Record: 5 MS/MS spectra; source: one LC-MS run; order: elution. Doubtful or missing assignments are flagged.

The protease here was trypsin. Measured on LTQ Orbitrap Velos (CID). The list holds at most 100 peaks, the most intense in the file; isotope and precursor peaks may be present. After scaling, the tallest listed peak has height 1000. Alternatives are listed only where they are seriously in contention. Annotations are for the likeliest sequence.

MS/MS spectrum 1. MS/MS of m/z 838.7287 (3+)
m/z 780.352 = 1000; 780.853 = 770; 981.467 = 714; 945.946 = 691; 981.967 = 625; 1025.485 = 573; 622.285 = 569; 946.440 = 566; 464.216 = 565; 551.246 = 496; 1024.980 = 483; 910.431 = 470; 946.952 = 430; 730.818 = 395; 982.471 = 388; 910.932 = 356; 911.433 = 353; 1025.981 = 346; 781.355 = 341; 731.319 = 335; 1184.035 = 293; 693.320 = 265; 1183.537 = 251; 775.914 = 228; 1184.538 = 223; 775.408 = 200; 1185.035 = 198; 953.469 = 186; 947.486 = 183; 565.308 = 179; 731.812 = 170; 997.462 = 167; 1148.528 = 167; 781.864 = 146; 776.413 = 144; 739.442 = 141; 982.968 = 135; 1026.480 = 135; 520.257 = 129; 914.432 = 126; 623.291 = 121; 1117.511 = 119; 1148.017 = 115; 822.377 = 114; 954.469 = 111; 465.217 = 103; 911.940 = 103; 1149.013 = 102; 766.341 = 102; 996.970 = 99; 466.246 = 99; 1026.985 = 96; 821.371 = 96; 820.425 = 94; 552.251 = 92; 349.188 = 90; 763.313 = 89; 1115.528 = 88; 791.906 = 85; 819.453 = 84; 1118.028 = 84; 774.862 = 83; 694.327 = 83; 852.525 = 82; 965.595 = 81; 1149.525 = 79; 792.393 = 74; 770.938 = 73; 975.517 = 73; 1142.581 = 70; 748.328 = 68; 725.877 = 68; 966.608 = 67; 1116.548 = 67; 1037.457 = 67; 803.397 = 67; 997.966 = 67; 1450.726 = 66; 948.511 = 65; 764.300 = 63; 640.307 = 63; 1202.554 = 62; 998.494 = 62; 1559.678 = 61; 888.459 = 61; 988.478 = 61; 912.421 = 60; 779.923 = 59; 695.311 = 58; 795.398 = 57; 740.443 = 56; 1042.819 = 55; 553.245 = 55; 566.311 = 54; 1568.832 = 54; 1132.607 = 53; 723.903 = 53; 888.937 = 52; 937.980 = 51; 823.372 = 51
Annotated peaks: y3 at 349.188; y4 at 464.216; y4 isotope at 465.217; b5 at 520.257; y5 at 551.246; y5 isotope at 552.251; y6 at 622.285; y6 isotope at 623.291; y7 at 693.320; y7 isotope at 694.327; y8-H2O at 822.377; y9 at 953.469; y9 isotope at 954.469; y20++ at 996.970; b16 at 1559.678
Best hit: IAMGFPGDAEDVADAVLFAASDMAK with an M+2 precursor
Chance of being right: 90%
Modified residues: none | Elemental formula: C110H170N26O37S2 | Monoisotopic mass: 2511.1662 Da | Order not fixed by the main ion series: I1-F5, P6-V16, L17-F18, M23-K25

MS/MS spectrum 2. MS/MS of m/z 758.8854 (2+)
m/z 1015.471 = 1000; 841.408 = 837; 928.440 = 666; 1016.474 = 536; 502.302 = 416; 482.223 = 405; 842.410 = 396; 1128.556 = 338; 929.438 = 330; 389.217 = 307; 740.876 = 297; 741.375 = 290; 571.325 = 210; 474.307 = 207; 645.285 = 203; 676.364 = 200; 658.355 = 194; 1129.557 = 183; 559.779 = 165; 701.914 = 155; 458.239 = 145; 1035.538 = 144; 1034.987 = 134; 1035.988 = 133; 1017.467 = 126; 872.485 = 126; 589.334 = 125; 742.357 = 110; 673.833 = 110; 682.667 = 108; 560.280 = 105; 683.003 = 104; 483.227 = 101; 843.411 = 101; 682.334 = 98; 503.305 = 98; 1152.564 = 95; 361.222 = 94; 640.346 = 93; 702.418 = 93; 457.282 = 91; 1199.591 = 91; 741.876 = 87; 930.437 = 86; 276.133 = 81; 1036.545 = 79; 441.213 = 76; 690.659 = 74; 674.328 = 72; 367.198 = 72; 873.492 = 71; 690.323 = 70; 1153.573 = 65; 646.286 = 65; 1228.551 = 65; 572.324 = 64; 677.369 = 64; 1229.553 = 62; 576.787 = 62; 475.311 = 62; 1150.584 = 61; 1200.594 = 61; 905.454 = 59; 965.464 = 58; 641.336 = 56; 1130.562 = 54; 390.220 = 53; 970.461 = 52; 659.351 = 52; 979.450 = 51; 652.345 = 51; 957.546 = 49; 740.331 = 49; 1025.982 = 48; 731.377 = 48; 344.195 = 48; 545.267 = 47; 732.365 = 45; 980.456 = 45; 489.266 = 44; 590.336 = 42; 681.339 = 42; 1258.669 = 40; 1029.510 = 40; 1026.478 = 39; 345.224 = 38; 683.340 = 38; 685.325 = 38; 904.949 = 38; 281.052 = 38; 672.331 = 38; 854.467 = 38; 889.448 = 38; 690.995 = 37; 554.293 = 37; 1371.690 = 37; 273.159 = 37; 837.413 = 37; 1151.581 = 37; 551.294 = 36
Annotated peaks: GFA internal at 276.133; a4 at 361.222; y3 at 367.198; b4 at 389.217; b4 isotope at 390.220; a5 at 474.307; a5 isotope at 475.311; y4 at 482.223; y4 isotope at 483.227; b5 at 502.302; b5 isotope at 503.305; b6-H2O at 571.325; b6-H2O isotope at 572.324; b6 at 589.334; b6 isotope at 590.336; y5 at 645.285; y5 isotope at 646.286; b7-H2O at 658.355; y12++ at 673.833; b7 at 676.364; b7 isotope at 677.369; y7 at 841.408; y7 isotope at 842.410; y7 2nd isotope at 843.411; b9-H2O at 854.467; b9 at 872.485; b9 isotope at 873.492; y8 at 928.440; y8 isotope at 929.438; y8 2nd isotope at 930.437; y9 at 1015.471; y9 isotope at 1016.474; y10 at 1128.556; y10 isotope at 1129.557; y10 2nd isotope at 1130.562; b11 at 1150.584; b11 isotope at 1151.581; y11 at 1199.591; y11 isotope at 1200.594
Best hit: IGFALSSPVYN[+0.9840]GYK
Chance of being right: 98%
Modified residues: deamidation on N11 | Elemental formula: C72H105N15O21 | Monoisotopic mass: 1515.7609 Da | Order not fixed by the main ion series: I1-G2, P8-V9, G12-K14

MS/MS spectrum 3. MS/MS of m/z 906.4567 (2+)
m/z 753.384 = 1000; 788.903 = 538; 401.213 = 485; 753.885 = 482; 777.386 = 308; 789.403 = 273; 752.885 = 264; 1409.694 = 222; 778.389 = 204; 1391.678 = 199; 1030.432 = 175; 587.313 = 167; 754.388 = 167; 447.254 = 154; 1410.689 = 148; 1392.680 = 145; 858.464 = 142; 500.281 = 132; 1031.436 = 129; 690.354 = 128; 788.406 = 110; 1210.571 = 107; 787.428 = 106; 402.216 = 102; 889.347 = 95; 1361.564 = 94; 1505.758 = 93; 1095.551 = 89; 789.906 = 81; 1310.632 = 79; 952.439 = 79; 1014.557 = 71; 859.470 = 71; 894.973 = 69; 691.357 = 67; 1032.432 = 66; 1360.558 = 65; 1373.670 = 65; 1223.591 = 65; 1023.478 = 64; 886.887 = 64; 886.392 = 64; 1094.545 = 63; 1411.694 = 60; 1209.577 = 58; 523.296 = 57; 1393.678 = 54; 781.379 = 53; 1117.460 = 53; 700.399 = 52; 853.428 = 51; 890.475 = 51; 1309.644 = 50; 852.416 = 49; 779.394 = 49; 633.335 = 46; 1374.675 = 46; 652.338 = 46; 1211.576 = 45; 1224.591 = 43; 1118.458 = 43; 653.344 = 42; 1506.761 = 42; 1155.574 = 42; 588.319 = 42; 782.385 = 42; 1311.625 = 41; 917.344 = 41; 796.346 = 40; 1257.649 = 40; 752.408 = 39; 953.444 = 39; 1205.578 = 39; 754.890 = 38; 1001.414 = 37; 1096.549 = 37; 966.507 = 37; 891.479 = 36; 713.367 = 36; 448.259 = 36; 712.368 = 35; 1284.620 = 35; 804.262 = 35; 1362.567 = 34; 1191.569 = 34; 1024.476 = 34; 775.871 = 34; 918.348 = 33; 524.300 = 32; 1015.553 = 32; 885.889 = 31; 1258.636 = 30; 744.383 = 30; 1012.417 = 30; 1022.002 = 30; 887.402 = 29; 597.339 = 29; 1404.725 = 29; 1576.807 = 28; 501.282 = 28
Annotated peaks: y3 at 401.213; y3 isotope at 402.216; y4 at 500.281; y4 isotope at 501.282; y5 at 587.313; y5 isotope at 588.319; y6 at 700.399; y7 at 787.428; b7 at 796.346; y8 at 858.464; y8 isotope at 859.470; b9 at 952.439; b9 isotope at 953.444; y10 at 1014.557; y10 isotope at 1015.553; b10 at 1023.478; b10 isotope at 1024.476; b12-H2O at 1205.578; b12 at 1223.591; b12 isotope at 1224.591; y13 at 1257.649; b13 at 1310.632; b13 isotope at 1311.625; b14-H2O at 1391.678; b14-H2O isotope at 1392.680; b14-H2O 2nd isotope at 1393.678; b14 at 1409.694; b14 isotope at 1410.689; b14 2nd isotope at 1411.694
Best hit: IFEYGGEGVASLSVPER with an M+2 precursor
Chance of being right: 99%
Modified residues: none | Elemental formula: C81H124N20O27 | Monoisotopic mass: 1808.8945 Da | Order not fixed by the main ion series: I1-Y4, G5-E7, G8-V9, P15-R17

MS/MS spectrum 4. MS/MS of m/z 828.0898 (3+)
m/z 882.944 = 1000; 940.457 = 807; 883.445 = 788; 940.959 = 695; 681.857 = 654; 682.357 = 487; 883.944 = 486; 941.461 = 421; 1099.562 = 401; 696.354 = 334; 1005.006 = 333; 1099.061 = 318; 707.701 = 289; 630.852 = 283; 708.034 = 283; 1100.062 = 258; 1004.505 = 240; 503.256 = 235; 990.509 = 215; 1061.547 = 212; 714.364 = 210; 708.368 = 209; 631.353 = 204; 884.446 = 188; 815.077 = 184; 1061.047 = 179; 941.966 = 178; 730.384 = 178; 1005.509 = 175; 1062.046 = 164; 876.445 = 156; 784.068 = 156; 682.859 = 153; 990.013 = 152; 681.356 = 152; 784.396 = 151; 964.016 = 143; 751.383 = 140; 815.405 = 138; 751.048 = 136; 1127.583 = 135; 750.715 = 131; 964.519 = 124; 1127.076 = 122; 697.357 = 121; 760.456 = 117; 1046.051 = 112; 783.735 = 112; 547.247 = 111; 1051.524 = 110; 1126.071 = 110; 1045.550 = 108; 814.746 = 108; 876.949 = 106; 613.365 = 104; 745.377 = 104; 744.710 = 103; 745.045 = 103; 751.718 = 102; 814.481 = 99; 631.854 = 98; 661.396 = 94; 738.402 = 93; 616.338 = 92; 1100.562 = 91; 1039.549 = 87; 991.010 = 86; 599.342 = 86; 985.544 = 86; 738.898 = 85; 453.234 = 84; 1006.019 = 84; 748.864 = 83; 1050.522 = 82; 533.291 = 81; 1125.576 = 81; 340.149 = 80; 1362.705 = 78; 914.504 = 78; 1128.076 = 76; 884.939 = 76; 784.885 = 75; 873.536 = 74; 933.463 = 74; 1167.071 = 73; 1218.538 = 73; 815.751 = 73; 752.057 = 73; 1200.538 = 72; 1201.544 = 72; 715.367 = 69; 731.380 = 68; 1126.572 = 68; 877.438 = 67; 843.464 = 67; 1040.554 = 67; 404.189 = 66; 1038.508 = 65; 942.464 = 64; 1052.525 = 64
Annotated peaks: y3 at 404.189; y4 at 503.256; y5 at 616.338; y6 at 730.384; b13++ at 748.864; y20+++ at 751.718; y20+++ isotope at 752.057; y7 at 843.464; b16++ at 876.445; b16++ isotope at 876.949; y8 at 914.504; b17++ at 933.463; y18++ at 964.016; y18++ isotope at 964.519; y9 at 985.544; b18++ at 990.013; b18++ isotope at 990.509; b18++ 2nd isotope at 991.010; b19++ at 1039.549; y19++ at 1045.550; y19++ isotope at 1046.051; y20++ at 1127.076; y20++ isotope at 1127.583; y20++ 2nd isotope at 1128.076
Best hit: LDYYGN[+0.9840]QVSLDKVAALNIVDNR with an M+1 precursor
Chance of being right: 75%
Not ruled out: LDYYGNQ[+0.9840]VSLDKVAALNIVDNR with an M+1 precursor (15%)

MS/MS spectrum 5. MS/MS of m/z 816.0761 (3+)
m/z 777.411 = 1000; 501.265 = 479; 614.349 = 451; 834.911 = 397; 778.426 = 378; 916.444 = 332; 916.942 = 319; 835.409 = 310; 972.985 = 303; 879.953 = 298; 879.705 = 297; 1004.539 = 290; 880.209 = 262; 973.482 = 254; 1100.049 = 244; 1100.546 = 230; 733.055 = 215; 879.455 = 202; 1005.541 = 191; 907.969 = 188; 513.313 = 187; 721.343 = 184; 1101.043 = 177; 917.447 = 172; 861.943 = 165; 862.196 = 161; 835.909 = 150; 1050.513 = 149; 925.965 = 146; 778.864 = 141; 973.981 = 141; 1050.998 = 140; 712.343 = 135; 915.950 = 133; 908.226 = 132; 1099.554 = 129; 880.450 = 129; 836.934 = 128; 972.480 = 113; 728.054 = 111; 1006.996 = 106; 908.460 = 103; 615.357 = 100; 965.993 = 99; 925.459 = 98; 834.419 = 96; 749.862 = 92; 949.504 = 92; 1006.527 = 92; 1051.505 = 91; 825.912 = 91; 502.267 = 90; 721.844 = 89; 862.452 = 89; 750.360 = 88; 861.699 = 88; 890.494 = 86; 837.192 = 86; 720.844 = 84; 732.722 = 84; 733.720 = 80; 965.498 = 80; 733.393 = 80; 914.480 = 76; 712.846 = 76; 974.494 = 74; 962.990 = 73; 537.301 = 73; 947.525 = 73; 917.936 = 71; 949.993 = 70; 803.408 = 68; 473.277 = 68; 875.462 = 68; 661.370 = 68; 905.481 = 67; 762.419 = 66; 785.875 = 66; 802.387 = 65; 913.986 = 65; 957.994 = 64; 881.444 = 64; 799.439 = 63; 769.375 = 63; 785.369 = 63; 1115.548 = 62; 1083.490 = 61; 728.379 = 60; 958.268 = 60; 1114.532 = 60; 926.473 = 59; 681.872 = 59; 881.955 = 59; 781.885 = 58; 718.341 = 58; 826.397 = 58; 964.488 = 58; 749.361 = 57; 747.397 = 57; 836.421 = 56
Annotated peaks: y5 at 501.265; y5 isotope at 502.267; y6 at 614.349; y6 isotope at 615.357; y13++ at 681.872; b13-H2O++ at 712.343; b13-H2O++ isotope at 712.846; b13++ at 721.343; b13++ isotope at 721.844; b14++ at 749.862; b14++ isotope at 750.360; b15-H2O++ at 769.375; y7 at 777.411; b16-H2O++ at 825.912; b16-NH3++ at 826.397; b16++ at 834.911; b16++ isotope at 835.409; b16++ 2nd isotope at 835.909; y8 at 890.494; b17++ at 916.444; b17++ isotope at 916.942; b17++ 2nd isotope at 917.447; y18++ at 925.459; y18++ isotope at 925.965; y18++ 2nd isotope at 926.473; y9 at 947.525; b18++ at 972.985; b18++ isotope at 973.482; b18++ 2nd isotope at 973.981; y10 at 1004.539; y10 isotope at 1005.541; y19++ at 1006.996; y20++ at 1050.513; b10 at 1083.490; y21++ at 1100.049; y21++ isotope at 1100.546; y21++ 2nd isotope at 1101.043; b21++ at 1114.532
Best hit: VFVSYSAEAEKTQ[+0.9840]GGLYIPDAAK with an M+1 precursor
Chance of being right: 90%
Modified residues: deamidation on Q13 | Elemental formula: C111H169N25O37 | Monoisotopic mass: 2444.2111 Da | Order not fixed by the main ion series: V1-F2, S6-E10, K11-Q13, P19-A21, A22-K23